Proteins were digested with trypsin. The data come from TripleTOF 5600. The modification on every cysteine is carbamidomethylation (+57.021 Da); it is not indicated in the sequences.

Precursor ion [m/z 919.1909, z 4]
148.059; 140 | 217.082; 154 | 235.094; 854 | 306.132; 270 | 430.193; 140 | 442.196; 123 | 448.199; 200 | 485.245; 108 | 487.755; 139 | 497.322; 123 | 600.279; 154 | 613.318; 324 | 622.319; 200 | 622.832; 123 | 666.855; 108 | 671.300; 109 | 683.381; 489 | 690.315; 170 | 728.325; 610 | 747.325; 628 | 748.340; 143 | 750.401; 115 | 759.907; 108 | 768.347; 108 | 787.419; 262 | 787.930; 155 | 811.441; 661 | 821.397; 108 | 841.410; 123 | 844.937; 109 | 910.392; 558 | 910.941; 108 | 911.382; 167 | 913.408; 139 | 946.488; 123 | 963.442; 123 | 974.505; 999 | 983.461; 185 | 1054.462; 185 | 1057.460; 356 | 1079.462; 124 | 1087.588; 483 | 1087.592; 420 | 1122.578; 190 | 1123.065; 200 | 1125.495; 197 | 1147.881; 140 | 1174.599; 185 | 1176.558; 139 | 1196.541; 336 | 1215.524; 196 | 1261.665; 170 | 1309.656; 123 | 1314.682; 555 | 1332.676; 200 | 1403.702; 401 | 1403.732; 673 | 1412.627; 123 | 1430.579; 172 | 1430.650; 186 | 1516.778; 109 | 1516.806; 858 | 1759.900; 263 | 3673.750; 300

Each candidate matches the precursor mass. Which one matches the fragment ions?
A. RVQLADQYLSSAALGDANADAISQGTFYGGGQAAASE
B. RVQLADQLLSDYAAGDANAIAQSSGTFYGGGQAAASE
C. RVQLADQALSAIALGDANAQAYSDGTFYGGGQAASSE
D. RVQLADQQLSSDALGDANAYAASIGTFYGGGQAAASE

Candidate A. For the b and y ions, the match counts are 25 for A, 12 for B, 5 for C and 12 for D.

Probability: 99%
Peak assignments:
148.059 → y1
217.082 → y2-18
235.094 → y2
306.132 → y3
430.193 → y5-18
448.199 → y5
487.755 → b8^2
497.322 → b4
622.319 → b11-18^2
666.855 → b12^2
683.381 → b6
690.315 → y8
747.325 → y9
750.401 → b14-17^2
787.419 → b15^2
811.441 → b7
844.937 → b16^2
910.392 → y10
974.505 → b8
1057.460 → y11
1087.588 → b9
1122.578 → b22^2
1174.599 → b10
1215.524 → y13
1261.665 → b11
1314.682 → b12-18
1332.676 → b12
1403.732 → b13
1412.627 → y15-18
1516.806 → b14
1759.900 → b17
3673.750 → prec